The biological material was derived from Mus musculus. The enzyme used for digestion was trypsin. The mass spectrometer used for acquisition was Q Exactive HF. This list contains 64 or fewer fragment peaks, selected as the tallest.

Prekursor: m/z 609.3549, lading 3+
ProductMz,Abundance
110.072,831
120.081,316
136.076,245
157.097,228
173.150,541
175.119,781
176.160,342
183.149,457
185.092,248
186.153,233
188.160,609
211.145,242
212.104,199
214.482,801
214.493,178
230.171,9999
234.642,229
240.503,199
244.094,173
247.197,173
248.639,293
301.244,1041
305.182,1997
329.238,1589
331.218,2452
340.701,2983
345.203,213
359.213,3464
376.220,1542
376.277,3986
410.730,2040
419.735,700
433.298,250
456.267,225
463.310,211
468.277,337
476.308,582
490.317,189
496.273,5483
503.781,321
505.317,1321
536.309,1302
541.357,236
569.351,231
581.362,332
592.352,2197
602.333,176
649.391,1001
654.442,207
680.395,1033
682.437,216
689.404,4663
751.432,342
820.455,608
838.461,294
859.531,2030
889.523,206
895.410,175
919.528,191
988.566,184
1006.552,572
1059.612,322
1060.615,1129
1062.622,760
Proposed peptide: (tmt)-EHIAASVSIPSEK(tmt)
Estimated confidence: 0.99
Runners-up: nothing close
Elemental formula: C75[13C]8H138N18[15N]2O25
Monoisotopic mass: 1825.0351 Da
Precursor error: +4.2 ppm
Explained intensity: 74%
Cleavages seen: 11 of 12
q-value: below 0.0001
Protein match: Large proline-rich protein BAG6 (Bag6, Q9Z1R2)
Protein positions: 44-56
Precursor neutral mass: 1825.043 Da
Residues whose order the peaks leave open: S8-I9
Marked peaks: immonium H at 110.07; PS-CO internal at 157.10; IP-CO internal at 183.15; PS internal at 185.09; IP internal at 211.15; intact tag at 230.17; b2++ at 248.64; b3++ at 305.18; a1 at 331.22; b4++ at 340.70; y4++ at 345.20; b1 at 359.21; b5++ at 376.22; y1 at 376.28; b6-H2O++ at 410.73; b6++ at 419.74; a2 at 468.28; b2 at 496.27; b8-H2O++ at 503.78; y2 at 505.32; a3 at 581.36; y3 at 592.35; b4 at 680.40; y4 at 689.40; b5 at 751.43; b6-H2O at 820.46; b6 at 838.46; y6 at 889.52; b7-H2O at 919.53; b8-H2O at 1006.55